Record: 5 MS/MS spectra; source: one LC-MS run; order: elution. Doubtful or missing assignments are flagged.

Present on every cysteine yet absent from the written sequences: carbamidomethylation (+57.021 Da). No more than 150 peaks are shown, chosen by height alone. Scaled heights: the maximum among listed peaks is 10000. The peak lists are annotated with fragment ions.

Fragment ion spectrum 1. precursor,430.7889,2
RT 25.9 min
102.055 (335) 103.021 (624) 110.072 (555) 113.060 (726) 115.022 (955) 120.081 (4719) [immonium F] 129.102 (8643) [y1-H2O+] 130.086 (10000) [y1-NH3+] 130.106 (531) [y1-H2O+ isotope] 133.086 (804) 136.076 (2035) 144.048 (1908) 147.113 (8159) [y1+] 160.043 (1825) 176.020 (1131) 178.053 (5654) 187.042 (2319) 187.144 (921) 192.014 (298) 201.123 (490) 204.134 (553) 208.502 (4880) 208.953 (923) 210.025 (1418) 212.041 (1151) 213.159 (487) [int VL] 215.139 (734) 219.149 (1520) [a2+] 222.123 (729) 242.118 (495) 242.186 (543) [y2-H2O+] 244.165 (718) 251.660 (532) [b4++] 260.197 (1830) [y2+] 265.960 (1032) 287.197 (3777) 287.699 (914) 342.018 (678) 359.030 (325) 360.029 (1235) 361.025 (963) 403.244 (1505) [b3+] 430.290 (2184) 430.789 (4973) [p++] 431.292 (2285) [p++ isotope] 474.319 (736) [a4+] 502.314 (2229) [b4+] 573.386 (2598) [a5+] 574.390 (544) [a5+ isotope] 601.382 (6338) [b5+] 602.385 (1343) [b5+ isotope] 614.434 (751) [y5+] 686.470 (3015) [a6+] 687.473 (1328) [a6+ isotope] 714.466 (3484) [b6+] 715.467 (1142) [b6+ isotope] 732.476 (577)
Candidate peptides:
1. FVRVVLK 75%

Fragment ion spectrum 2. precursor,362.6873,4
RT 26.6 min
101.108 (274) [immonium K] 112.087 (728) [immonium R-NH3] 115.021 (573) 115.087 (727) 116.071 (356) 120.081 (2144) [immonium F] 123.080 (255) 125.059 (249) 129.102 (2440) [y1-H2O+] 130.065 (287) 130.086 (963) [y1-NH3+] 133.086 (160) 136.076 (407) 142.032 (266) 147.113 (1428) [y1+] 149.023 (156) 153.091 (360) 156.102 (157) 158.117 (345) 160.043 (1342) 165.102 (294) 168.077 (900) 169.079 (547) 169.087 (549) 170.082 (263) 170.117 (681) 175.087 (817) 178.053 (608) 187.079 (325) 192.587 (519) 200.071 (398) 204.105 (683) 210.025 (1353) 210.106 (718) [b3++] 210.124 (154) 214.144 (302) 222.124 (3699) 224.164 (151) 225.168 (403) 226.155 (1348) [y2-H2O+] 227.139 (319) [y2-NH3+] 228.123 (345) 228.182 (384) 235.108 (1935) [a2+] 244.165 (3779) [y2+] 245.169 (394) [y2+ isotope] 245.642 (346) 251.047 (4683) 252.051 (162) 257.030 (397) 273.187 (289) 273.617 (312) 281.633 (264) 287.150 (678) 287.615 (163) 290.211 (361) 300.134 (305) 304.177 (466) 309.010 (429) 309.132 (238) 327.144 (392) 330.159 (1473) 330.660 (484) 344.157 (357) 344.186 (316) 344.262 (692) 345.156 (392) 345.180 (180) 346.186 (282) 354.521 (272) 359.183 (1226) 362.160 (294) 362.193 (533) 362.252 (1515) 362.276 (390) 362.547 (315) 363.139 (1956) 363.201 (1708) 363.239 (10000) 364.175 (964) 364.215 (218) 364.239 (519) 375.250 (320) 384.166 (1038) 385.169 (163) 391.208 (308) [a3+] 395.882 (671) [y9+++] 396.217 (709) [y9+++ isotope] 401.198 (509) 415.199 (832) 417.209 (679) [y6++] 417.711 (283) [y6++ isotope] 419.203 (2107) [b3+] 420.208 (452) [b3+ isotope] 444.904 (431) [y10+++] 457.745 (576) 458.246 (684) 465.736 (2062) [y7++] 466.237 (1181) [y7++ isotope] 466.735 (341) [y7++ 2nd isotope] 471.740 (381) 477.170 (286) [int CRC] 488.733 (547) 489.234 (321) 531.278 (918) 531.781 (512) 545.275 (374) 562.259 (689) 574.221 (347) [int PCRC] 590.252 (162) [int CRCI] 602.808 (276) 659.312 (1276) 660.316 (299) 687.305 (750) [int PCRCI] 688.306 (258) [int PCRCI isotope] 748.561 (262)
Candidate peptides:
1. DFRVPCRCIPK 95%

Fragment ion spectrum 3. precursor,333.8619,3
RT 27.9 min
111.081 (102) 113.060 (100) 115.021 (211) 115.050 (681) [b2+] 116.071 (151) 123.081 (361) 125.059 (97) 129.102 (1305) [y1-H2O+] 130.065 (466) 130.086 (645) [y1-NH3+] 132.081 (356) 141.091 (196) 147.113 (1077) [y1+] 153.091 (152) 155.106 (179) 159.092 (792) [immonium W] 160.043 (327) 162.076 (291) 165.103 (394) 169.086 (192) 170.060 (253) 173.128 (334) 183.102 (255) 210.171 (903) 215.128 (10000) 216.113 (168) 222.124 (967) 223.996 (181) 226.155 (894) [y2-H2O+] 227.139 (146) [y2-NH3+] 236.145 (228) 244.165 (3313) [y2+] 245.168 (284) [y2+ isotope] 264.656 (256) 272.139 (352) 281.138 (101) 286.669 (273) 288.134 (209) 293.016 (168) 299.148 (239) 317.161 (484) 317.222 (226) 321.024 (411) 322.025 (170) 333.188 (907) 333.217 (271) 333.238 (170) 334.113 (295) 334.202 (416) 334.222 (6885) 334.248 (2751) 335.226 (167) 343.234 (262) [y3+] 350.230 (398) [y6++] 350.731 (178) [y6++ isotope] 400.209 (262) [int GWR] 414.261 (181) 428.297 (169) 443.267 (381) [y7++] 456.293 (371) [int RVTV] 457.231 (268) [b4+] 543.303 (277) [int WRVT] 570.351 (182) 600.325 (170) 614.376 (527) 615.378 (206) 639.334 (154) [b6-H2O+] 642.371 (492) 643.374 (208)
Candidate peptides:
1. GGWRVTVPK 95%

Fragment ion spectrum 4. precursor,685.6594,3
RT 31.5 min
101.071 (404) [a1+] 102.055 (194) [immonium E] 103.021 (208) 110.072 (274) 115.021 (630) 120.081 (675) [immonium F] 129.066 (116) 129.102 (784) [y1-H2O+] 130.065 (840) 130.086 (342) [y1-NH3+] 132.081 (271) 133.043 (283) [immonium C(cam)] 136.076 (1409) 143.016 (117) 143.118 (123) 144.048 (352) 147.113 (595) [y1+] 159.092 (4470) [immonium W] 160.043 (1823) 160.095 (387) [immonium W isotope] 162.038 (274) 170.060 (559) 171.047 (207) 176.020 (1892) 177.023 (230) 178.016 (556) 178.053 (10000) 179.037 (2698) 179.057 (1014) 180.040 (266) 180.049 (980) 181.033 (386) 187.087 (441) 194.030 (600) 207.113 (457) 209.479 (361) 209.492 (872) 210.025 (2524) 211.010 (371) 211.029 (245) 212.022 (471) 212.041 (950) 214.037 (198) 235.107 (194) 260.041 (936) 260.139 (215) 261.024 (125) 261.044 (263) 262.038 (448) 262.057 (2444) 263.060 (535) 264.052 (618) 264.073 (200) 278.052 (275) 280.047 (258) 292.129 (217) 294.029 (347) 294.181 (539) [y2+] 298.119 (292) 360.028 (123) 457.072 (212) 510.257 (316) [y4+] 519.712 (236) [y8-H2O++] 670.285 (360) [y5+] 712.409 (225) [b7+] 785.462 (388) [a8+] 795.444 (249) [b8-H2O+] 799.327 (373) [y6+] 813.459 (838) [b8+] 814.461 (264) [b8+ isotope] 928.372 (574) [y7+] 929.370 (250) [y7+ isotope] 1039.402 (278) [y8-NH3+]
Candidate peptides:
1. QLRAVGSTWQEECSEFK 98%

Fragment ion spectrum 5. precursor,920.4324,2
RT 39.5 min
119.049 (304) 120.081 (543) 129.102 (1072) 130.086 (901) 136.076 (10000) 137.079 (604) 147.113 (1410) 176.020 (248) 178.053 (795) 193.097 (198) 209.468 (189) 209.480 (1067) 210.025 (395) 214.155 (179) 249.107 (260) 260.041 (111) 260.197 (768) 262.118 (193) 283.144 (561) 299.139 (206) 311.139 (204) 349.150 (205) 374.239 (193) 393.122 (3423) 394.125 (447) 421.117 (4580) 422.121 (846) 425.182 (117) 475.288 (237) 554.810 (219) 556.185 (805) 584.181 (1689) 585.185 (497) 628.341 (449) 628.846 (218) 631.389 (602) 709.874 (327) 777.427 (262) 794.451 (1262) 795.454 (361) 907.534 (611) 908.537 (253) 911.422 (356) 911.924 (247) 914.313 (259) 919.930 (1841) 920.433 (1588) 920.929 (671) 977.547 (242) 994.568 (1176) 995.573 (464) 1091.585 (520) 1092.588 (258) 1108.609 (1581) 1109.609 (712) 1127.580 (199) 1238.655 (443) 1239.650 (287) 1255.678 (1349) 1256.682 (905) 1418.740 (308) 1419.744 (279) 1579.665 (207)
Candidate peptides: no peptide assigned

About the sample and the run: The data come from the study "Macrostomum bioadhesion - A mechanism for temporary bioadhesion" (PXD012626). Biological source: Macrostomum lignano. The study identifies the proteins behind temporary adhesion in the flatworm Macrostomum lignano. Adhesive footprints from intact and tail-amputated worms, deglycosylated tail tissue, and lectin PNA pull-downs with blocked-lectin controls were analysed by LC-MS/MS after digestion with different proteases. Sample details: strain: DV1; material: adhesive footprints. The peptides come from proteins digested with trypsin. Measured on Q Exactive (HCD).